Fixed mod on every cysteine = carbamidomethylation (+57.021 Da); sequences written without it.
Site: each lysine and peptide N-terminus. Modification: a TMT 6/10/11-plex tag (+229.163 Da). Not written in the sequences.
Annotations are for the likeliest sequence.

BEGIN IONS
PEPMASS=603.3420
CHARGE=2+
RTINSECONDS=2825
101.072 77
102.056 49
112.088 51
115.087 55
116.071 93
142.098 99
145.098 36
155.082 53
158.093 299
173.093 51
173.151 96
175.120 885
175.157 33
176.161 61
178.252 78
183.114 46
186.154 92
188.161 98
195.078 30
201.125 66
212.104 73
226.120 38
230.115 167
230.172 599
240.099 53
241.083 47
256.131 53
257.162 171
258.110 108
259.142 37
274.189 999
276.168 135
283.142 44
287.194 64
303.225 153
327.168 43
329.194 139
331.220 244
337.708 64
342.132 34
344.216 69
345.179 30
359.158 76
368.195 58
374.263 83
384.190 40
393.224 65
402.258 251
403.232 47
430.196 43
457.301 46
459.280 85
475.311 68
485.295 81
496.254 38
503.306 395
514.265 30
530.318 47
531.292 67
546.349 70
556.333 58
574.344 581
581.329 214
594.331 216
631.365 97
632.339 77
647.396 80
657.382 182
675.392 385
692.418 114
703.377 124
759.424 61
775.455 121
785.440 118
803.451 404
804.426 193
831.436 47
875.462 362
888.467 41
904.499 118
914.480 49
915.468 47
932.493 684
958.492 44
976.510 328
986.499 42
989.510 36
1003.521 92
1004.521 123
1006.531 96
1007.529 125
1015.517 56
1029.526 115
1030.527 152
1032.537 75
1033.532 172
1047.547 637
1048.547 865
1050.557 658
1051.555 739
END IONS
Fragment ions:
274.189  y2
175.120  y1
932.493  b7
230.172  tag ion
574.344  b4
803.451  b6
503.306  b3
675.392  b5
875.462  y8
158.093  y1-NH3
402.258  b2
331.220  b1
594.331  precursor-H2O^2+
804.426  y7
657.382  b5-H2O
257.162  y2-NH3
230.115  internal-TQ
303.225  a1
703.377  y6
775.455  a6
904.499  a7
785.440  b6-H2O
258.110  internal-QE
374.263  a2
485.295  b3-H2O
647.396  a5
101.072  imm Q
632.339  y5
359.158  internal-TQE
212.104  internal-TQ-H2O
546.349  a4
475.311  a3
531.292  y4
556.333  b4-H2O
155.082  internal-AT-H2O
240.099  internal-QE-H2O
112.088  imm R-NH3
173.093  internal-AT
914.480  b7-H2O
102.056  imm E
915.468  b7-NH3
403.232  y3
430.196  internal-ATQE
145.098  internal-AT-CO
514.265  y4-NH3
345.179  internal-ATAT
Interpretation: TATATQEVR
Match probability: 99%
Next best: n/a
Chemical formula: C47[13C]4H89N14[15N]O18; Calculated mass: 1204.6615 Da; Matched intensity: 57%; Bond coverage: 8 of 8; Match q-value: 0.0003; Species: Desulfitobacterium hafniense; Residues whose order the peaks leave open: none

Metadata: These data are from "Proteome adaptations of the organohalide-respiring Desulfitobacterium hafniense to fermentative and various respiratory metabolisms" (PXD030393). The sample was prepared from Desulfitobacterium hafniense DCB-2. Experimental condition: strain: DCB-2; material: cells; extract: OFF-Gel peptide fraction; fraction: 07. The proteins had been digested by trypsin. Fragmentation was carried out by HCD, with Orbitrap Fusion Lumos as the instrument.